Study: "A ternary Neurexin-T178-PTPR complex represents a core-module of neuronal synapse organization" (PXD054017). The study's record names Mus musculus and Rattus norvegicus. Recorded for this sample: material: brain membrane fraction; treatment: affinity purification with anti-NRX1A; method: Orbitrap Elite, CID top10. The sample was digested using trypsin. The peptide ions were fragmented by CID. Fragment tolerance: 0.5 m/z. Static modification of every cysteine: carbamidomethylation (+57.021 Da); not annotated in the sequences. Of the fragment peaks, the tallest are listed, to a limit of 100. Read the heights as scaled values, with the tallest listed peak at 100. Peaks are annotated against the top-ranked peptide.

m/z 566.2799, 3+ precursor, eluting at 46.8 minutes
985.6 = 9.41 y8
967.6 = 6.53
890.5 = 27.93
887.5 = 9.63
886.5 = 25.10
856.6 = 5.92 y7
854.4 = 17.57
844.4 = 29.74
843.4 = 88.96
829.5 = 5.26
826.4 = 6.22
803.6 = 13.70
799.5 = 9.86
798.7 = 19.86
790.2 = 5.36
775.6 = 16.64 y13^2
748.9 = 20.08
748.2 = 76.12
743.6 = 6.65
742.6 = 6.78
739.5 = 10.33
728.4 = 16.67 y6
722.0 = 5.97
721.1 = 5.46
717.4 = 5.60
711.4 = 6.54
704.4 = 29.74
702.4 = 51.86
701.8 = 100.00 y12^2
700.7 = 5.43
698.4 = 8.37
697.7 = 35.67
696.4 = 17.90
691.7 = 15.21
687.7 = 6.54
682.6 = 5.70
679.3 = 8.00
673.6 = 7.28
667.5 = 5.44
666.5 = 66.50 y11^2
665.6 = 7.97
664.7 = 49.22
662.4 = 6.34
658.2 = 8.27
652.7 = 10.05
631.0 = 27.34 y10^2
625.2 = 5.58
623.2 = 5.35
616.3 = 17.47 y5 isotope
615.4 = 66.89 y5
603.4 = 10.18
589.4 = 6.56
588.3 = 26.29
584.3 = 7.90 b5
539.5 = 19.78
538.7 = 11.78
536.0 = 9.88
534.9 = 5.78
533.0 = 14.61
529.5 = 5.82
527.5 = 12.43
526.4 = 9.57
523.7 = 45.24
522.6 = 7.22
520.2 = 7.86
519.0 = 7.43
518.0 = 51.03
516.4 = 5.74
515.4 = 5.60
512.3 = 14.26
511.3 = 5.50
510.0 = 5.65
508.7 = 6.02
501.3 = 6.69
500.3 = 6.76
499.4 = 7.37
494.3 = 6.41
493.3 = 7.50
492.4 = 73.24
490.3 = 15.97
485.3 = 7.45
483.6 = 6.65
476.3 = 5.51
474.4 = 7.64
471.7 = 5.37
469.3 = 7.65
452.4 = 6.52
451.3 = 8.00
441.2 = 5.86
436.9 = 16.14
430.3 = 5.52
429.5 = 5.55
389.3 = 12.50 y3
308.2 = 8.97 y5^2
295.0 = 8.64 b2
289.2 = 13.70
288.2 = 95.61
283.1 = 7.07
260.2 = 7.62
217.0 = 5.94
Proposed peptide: M[Oxidation]M[Oxidation]AAFKEQLPELEK (0.99)
Modifications: oxidation on M1 and oxidation on M2
Theoretical neutral mass: 1695.8212 Da
Precursor mass error: -1.9 ppm
Explained intensity: 21%
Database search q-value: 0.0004
From protein: Rap guanine nucleotide exchange factor 4 (Rapgef4, Q9EQZ6)
Protein positions: 615-628
Neutral mass: 1695.818 Da